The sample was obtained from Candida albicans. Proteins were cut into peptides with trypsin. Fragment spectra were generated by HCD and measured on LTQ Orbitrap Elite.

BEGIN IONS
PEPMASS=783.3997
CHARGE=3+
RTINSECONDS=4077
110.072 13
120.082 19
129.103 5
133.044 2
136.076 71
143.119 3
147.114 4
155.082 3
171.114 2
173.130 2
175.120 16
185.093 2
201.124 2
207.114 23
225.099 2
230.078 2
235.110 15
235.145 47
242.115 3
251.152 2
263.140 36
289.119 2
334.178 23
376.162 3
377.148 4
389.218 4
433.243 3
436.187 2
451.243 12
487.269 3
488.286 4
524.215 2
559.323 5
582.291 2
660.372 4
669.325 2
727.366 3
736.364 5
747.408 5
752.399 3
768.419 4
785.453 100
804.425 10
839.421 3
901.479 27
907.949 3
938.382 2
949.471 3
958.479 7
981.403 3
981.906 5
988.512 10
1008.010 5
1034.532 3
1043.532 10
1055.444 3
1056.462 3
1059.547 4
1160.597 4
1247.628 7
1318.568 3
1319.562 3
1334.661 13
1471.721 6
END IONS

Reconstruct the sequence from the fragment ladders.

From precursor m/z 783.3997 and charge 3+, the neutral mass comes to 2347.177 Da.

y ladder (C-terminus first), start = water + proton (19.018):
y1 175.120: +156.102 = R
y3 389.218: +214.098 = possibly D + V
y4 488.286: +99.068 = V
y5 559.323: +71.037 = A
y6 660.372: +101.049 = T
y7 747.408: +87.036 = S
y8 804.425: +57.017 = G
y9 901.479: +97.054 = P
y10 988.512: +87.033 = S
y11 1059.547: +71.035 = A
y12 1160.597: +101.050 = T
y13 1247.628: +87.031 = S
y14 1334.661: +87.033 = S
y15 1471.721: +137.060 = H
Delta (MH+ - last y): 876.46 = a gap (residues unknown)

Take a proton (1.007) as the start and read the b series from the N-terminus:
b2 263.140: +262.133 = possibly V + Y
b3 334.178: +71.038 = A
b4 433.243: +99.065 = V

Joining the ladders at b 433.243 and y 1471.721: 444.23 = a gap (residues unknown)

Putting the steps together: [gap 262.133]AV[gap 444.23]HSSTASPGSTAV[gap 214.098]R. This is not a full sequence.

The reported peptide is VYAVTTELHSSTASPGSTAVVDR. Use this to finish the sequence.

VY accounts for the 262.133 gap (calc. 262.132).
TTEL accounts for the 444.23 gap (calc. 444.222).
VD accounts for the 214.098 gap (calc. 214.095).
Total: 2347.166 Da calculated, 2347.177 Da from the precursor.

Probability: 0.99
Fragment annotation: 175.120 is y1, 389.218 is y3, 488.286 is y4, 559.323 is y5, 660.372 is y6, 747.408 is y7, 804.425 is y8, 901.479 is y9, 451.243 is y9^2+, 988.512 is y10, 1059.547 is y11, 1160.597 is y12, 1247.628 is y13, 1334.661 is y14, 1471.721 is y15, 736.364 is y15^2+, 907.949 is y18^2+, 958.479 is y19^2+, 1008.010 is y20^2+, 1043.532 is y21^2+, 263.140 is b2, 334.178 is b3, 433.243 is b4, 727.366 is y15-18^2+, 949.471 is y19-18^2+, 1034.532 is y21-18^2+, 235.145 is a2, 143.119 is internal AV-28, 155.082 is internal PG, 171.114 is internal AV, 173.130 is internal VT-28, 185.093 is internal SP, 201.124 is internal VT, 207.114 is internal YA-28, 225.099 is internal HS, 235.110 is internal YA, 242.115 is internal SPG, 251.152 is internal LH, 110.072 is immonium H, 136.076 is immonium Y